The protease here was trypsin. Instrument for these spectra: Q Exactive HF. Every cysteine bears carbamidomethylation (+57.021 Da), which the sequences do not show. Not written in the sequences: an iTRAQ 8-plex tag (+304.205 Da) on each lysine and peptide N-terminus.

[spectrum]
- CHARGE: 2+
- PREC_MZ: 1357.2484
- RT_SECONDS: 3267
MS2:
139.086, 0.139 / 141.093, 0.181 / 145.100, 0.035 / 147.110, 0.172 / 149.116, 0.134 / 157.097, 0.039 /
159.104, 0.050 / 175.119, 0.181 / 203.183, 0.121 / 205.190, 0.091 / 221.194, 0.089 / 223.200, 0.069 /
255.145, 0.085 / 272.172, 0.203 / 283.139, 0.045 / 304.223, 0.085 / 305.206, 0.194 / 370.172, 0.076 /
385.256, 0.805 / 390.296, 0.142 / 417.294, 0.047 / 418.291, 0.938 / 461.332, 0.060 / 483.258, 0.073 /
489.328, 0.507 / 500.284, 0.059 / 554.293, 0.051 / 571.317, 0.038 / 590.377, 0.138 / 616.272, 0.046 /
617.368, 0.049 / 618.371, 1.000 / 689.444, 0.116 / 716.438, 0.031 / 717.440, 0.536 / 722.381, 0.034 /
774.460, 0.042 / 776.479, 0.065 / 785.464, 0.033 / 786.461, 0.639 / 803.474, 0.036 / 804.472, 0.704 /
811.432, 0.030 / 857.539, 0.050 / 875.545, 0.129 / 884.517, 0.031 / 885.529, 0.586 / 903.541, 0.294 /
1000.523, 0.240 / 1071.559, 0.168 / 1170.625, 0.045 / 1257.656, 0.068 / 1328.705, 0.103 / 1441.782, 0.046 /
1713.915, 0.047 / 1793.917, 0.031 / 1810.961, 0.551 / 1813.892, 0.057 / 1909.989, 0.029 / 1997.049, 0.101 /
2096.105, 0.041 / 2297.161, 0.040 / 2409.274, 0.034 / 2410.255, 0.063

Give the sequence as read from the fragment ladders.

With m/z 1357.2484 and charge 2+, the precursor has a neutral mass of 2712.482 Da.

Starting from water plus a proton (19.018), the y series reads from the C-terminus:
y1 175.119: +156.101 = R
y2 272.172: +97.053 = P
y3 385.256: +113.084 = L/I
y4 500.284: +115.028 = D
y5 571.317: +71.033 = A
y? 1000.523: +429.206 = an unread stretch
y? 1071.559: +71.036 = A
y? 1170.625: +99.066 = V
y? 1257.656: +87.031 = S
y? 1328.705: +71.049 = A
y? 1441.782: +113.077 = L/I
y? 1810.961: +369.179 = an unread stretch
y? 1997.049: +186.088 = tentatively W, or S + V, order unknown
y? 2096.105: +99.056 = V
Remainder from the last y ion to MH+: 617.38 = an unread stretch

Reading from the N-terminal end, the b series starts at a proton (1.007):
b1 418.291: +417.284 = L/I with the terminal +304.21
b2 489.328: +71.037 = A
b3 618.371: +129.043 = E
b4 717.440: +99.069 = V
b5 804.472: +87.032 = S
b6 903.541: +99.069 = V

Sequence with mass gaps: LAEVSV[369.179 Da]LASVA[429.206 Da]ADLPR. I and L are not distinguished.

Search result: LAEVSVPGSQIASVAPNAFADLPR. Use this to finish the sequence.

- PGSQ: calculated 369.165, observed 369.179
- PNAF: calculated 429.201, observed 429.206
Its calculated mass is 2712.475 Da, and the precursor gives 2712.482.

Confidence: 0.99
Assignments: b3 at 618.37, b1 at 418.29, y3 at 385.26, b5 at 804.47, b5-H2O at 786.46, b6-H2O at 885.53, y18 at 1810.96, b4 at 717.44, b2 at 489.33, b6 at 903.54, y9 at 1000.52, y2 at 272.17, y1 at 175.12, y10 at 1071.56, a1 at 390.30, a3 at 590.38, a6 at 875.55, a4 at 689.44, y13 at 1328.71, y20 at 1997.05, y2-NH3 at 255.15, int(PGSQ) at 370.17, y4-NH3 at 483.26, y12 at 1257.66, a5 at 776.48, a2 at 461.33, y4 at 500.28, y5-NH3 at 554.29, y17 at 1713.92, int(PNAFAD) at 616.27, y14 at 1441.78, int(APN) at 283.14, y11 at 1170.63, y21 at 2096.11, y5 at 571.32, y18-NH3 at 1793.92, y19 at 1909.99